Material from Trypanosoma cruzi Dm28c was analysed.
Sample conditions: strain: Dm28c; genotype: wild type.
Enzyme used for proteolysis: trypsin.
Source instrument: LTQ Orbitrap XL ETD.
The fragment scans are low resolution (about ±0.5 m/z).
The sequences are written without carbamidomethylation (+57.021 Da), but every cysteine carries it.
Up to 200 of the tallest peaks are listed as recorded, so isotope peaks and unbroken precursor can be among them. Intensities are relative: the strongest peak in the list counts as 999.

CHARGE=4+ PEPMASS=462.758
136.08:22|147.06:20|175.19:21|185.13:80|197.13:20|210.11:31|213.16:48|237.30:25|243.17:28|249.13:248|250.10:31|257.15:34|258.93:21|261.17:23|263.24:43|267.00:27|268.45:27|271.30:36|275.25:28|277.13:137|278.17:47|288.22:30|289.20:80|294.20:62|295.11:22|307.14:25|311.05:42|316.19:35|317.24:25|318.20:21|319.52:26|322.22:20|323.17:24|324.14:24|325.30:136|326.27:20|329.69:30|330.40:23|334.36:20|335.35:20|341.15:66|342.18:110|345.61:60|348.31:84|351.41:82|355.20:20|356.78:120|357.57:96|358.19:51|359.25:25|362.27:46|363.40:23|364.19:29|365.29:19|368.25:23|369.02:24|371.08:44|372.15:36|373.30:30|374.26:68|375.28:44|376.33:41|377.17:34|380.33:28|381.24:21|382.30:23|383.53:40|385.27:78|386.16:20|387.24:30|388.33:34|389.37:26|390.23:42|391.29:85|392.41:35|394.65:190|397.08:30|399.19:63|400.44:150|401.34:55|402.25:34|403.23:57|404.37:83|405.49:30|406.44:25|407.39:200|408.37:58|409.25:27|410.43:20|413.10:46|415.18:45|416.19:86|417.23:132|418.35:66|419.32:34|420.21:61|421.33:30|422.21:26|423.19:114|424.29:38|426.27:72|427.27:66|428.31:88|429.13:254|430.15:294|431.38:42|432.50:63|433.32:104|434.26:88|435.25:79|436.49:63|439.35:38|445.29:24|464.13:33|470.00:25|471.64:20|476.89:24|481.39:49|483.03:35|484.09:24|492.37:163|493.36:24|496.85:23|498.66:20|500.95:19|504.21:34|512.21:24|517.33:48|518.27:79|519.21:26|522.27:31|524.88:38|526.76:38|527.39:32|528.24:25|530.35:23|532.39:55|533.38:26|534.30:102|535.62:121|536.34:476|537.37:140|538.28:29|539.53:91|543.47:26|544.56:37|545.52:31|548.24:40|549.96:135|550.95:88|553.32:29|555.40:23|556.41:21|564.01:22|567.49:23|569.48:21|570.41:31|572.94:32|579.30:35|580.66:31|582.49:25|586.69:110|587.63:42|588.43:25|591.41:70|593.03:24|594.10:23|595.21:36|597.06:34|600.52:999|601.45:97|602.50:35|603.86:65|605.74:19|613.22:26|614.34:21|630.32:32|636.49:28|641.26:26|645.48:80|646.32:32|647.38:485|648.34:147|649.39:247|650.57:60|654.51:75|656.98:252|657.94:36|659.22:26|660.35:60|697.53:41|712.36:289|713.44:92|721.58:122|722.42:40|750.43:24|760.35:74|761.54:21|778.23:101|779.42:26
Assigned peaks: y3 +LFK (407.39), y4 +E (536.34), y5 +L (649.39), y5++ (325.30), b9++ (492.37), b11++ +SE (600.52), b12++ +L (656.98), b13++ +E (721.58), y2-NH3 (277.13), b14++ or y6 (778.23), y3 iso1 (408.37), y4 iso1 (537.37), y5 iso1 (650.57)
What it could be:
#1 LKDLADKQASELELFK (prob. 99%)
PTMs: none
Elemental formula: C83H138N20O27
Share of listed intensity explained: 24%
Order not shown by the fragments: L1-A9, S10-E11, L14-K16